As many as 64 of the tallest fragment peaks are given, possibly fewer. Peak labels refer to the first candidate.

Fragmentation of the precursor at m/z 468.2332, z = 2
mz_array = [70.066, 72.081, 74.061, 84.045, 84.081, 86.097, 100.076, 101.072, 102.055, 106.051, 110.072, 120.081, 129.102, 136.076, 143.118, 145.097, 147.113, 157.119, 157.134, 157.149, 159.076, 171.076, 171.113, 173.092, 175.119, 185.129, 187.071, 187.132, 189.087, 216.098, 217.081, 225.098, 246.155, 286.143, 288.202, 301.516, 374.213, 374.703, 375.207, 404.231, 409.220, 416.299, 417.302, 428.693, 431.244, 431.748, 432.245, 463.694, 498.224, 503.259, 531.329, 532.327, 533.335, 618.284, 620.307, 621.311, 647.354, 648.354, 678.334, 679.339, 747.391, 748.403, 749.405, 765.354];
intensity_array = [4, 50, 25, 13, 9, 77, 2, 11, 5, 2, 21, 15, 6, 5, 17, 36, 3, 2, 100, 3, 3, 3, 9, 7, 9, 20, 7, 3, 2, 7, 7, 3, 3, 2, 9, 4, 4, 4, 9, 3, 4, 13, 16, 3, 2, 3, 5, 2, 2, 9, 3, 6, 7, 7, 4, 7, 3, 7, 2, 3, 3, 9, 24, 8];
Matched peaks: imm(V) (72.081) | a2 (143.118) | imm(F) (120.081) | imm(E-H2O) (84.045) | imm(Q) (101.072) | b2 (171.113) | y4 (503.259) | y1 (175.119) | y6 (765.354) | y5 (618.284) | imm(E) (102.055) | y3 (374.213) | y2 (246.155)
Rank 1: VAFDEQAR
Chance of being right: 99%
Modified residues: none | Formula: C40H62N12O14 | Calculated mass: 934.4508 Da | Matched intensity: 24% | Organism: Streptomyces peucetius | Observed mass: 934.452 Da | Stretches of unproven order: V1-A2

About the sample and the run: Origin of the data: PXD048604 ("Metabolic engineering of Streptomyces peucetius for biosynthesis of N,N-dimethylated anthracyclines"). The sample analysed here came from Streptomyces peucetius subsp. caesius. Proteins were subjected to digestion with trypsin. Run on Q Exactive HF, fragmented with HCD.